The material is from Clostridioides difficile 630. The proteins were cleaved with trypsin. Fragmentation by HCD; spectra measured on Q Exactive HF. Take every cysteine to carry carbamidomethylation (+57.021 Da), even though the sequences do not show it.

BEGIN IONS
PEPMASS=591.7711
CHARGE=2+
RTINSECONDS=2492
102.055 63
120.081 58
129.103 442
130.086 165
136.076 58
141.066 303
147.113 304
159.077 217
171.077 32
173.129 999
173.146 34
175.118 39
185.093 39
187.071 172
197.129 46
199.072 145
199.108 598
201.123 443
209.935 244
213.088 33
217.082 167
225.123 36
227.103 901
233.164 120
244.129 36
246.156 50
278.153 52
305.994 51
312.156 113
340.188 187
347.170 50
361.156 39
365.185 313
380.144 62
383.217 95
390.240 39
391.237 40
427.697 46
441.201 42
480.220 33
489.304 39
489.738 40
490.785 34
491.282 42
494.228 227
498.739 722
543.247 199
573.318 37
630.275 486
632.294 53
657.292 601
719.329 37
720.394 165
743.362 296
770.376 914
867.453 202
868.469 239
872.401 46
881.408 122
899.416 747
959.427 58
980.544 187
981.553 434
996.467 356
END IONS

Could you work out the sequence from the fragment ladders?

Precursor m/z 591.7711 at 2+ works out to 1181.528 Da neutral mass.

The y series is read from the C-terminus and starts from water plus a proton (19.018):
y1 147.113: +128.095 = K
y2 278.153: +131.040 = M
y3 365.185: +87.032 = S
y4 494.228: +129.043 = E
y5 657.292: +163.064 = Y
y6 770.376: +113.084 = L/I
y7 899.416: +129.040 = E
y8 996.467: +97.051 = P
What remains between the final y ion and the whole peptide (MH+)? 186.07 = possibly W, or A + D, or E + G

Together the steps give <gap 186.07>PELYESMK, with each open stretch written as its mass. Leu and Ile weigh the same, so both are written L.

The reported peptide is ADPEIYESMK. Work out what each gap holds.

186.07 = AD (calculated 186.064)
Total: 1181.527 Da calculated, 1181.528 Da from the precursor.

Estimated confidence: 0.99
Labelled peaks:
- 102.06: imm E
- 129.10: y1-H2O
- 130.09: y1-NH3
- 136.08: imm Y
- 147.11: y1
- 159.08: a2
- 187.07: b2
- 278.15: y2
- 340.19: int PEI
- 365.19: y3
- 380.14: int YES
- 489.74: y8-H2O 2+
- 494.23: y4
- 498.74: y8 2+
- 632.29: int PEIYE
- 657.29: y5
- 719.33: int PEIYES
- 770.38: y6
- 881.41: y7-H2O
- 899.42: y7
- 996.47: y8